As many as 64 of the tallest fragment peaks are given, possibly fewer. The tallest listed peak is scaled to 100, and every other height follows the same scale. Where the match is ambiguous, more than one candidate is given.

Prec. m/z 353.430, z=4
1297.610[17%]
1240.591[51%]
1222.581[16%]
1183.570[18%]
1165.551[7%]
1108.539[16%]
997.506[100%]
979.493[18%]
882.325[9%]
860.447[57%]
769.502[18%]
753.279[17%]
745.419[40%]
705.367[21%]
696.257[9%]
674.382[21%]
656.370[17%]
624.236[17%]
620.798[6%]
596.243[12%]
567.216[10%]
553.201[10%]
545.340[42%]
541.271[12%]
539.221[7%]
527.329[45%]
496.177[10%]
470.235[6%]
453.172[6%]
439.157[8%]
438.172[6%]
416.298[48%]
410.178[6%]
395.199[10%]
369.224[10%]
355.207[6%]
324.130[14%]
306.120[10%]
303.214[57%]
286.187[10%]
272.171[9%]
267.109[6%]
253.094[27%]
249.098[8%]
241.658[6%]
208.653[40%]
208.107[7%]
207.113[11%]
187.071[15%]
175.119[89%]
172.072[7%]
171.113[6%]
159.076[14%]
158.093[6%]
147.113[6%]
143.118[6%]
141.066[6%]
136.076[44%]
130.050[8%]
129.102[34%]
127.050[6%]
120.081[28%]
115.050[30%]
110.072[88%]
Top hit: LGGGEHDAEELKR
Probability: 99%
Close rivals: -
PTMs: none; Chemical formula: C58H95N19O22; Calculated mass: 1409.6899 Da; Bond coverage: 11 of 12; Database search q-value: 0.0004; Observed mass: 1409.691 Da; Order not fixed by the main ion series: G4-E5
Labelled peaks:
* 110.072 = H immonium
* 115.050 = GG internal
* 143.118 = a2
* 158.093 = y1-NH3
* 159.076 = GE-CO internal
* 171.113 = b2
* 172.072 = GGG internal
* 175.119 = y1
* 187.071 = GE internal
* 208.653 = y3²⁺
* 249.098 = EH-H2O internal
* 253.094 = HD internal
* 267.109 = EH internal
* 286.187 = y2-NH3
* 303.214 = y2
* 306.120 = GEH-H2O internal
* 324.130 = GEH internal
* 395.199 = y10³⁺
* 416.298 = y3
* 439.157 = GEHD internal
* 453.172 = EHDA internal
* 527.329 = y4-H2O
* 545.340 = y4
* 620.798 = y11²⁺
* 656.370 = y5-H2O
* 674.382 = y5
* 745.419 = y6
* 860.447 = y7
* 979.493 = y8-H2O
* 997.506 = y8
* 1108.539 = y9-H2O
* 1165.551 = y10-H2O
* 1183.570 = y10
* 1222.581 = y11-H2O
* 1240.591 = y11
* 1297.610 = y12

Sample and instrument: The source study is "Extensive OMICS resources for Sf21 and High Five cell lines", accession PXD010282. The study's record names Spodoptera frugiperda and Trichoplusia ni. Sample details: strain: Sf21; material: cells; extract: tryptic peptides, high pH reversed-phase prefractionated; method: MaxQuant Andromeda peak list, HCD FTMS. The protease here was trypsin. Fragment m/z values are singly charged equivalents where a charge could be assigned, and as recorded otherwise.